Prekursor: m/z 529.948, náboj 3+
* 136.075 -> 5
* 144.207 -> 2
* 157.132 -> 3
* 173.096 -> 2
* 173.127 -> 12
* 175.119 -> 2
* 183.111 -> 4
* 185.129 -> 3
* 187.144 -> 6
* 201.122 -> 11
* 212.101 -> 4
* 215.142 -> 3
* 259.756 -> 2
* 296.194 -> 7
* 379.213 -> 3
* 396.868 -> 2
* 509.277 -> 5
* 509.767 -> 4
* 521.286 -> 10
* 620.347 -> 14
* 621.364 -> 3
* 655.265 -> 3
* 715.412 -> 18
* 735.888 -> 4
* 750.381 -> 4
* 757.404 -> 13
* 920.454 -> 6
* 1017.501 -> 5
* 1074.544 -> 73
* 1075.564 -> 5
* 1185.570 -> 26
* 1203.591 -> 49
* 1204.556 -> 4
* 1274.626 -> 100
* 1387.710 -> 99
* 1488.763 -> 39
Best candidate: VTLAEGPYHVAQFR
Confidence: almost certain
Molecular formula: C73H110N20O20 | Calculated mass: 1586.8205 Da | Explained intensity: 86% | Cleavages seen: 9 of 13
Peak assignments: immonium Y at 136.08, LA-CO internal at 157.13, a2 at 173.13, y1 at 175.12, b2-H2O at 183.11, LA internal at 185.13, b2 at 201.12, b3-H2O at 296.19, y6 2+ at 379.21, y4 at 521.29, y5 at 620.35, y13-H2O 2+ at 735.89, y6 at 757.40, y9 at 1074.54, y10-H2O at 1185.57, y10 at 1203.59, y11 at 1274.63, y12 at 1387.71, y13 at 1488.76

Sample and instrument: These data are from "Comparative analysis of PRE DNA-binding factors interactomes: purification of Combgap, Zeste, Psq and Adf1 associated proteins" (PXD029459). Origin (species): Drosophila melanogaster. S2 nuclear extract immunoprecipitated with antibody-coupled protein A Sepharose, SDS elution, TCA precipitation, SDC reduction/alkylation, trypsin digestion, SDB-RPS StageTip cleanup; nanoLC C18 reverse phase, Orbitrap Fusion Lumos, DDA with HCD. Sample conditions: strain: S2 cells; material: nuclear extract; extract: immunoprecipitation eluate. The sample was digested using trypsin. Spectra from Orbitrap Fusion Lumos.